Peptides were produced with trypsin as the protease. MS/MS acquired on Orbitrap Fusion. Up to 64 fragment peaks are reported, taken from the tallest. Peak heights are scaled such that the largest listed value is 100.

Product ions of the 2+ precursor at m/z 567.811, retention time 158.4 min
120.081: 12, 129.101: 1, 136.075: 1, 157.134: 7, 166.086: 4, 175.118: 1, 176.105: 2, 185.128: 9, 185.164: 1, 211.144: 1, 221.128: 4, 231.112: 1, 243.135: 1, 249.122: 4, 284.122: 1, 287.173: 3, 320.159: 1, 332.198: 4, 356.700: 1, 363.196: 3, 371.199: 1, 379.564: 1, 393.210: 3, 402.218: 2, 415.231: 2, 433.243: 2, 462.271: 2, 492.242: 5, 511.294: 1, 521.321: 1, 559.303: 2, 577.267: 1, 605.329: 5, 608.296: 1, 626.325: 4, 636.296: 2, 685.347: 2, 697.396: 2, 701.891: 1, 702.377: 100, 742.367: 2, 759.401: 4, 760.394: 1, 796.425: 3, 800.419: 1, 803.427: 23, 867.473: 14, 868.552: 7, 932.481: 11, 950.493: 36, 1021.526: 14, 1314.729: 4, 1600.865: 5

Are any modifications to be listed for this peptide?
None.

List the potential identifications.
LAFTPLESTR (99%)

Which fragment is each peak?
{"imm(F)": 120.081, "a(2)": 157.134, "y(1)": 175.118, "b(2)": 185.128, "internal-PL": 211.144, "internal-FT-CO": 221.128, "internal-FT-H2O": 231.112, "internal-LE": 243.135, "internal-FT": 249.122, "internal-AFT": 320.159, "b(3)": 332.198, "y(3)": 363.196, "y(7)-H2O(2+)": 393.210, "y(7)(2+)": 402.218, "b(4)-H2O": 415.231, "b(4)": 433.243, "y(4)": 492.242, "precursor-NH3(2+)": 559.303, "y(5)": 605.329, "y(6)-NH3": 685.347, "y(6)": 702.377, "y(7)": 803.427, "y(8)-H2O": 932.481, "y(8)": 950.493, "y(9)": 1021.526}